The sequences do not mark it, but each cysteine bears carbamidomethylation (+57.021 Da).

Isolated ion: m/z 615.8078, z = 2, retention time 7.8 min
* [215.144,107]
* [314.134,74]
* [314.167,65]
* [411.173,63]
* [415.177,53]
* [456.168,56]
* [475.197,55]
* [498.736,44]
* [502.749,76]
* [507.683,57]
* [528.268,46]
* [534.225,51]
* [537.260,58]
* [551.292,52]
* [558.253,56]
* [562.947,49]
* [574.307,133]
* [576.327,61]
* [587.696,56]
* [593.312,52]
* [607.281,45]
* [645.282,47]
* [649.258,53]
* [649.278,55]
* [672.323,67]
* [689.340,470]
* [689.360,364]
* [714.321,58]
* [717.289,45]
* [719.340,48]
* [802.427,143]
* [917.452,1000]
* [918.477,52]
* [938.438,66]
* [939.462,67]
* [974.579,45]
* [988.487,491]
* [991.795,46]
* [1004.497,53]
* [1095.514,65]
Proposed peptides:
1) ELADIDVEAQK, firm, 99%
Modified residues: none; Calculated monoisotopic mass: 1229.6139 Da; Matched intensity: 56%; Backbone bonds with an ion: 6 of 10; Taxon: Mus musculus; Measured neutral mass: 1229.601 Da; Order not fixed by the main ion series: V7-K11
Marked peaks: 917.452: y8; 988.487: y9; 689.340: y6; 802.427: y7; 574.307: y5; 672.323: y6-NH3; 938.438: b9-H2O; 314.167: b3; 415.177: ADID internal; 551.292: y10^2

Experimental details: Sampled organism(s): Mus musculus. Testicular germ cells were lysed in NP40 buffer and subjected to anti-FLAG IP or streptavidin pull-down. Proteins were chloroform/methanol precipitated and trypsin digested. Peptides were run on nanoLC C18 with timsTOF Pro, positive-mode PASEF, 18 min gradient. Protein cleavage by trypsin. Instrument used: timsTOF Pro.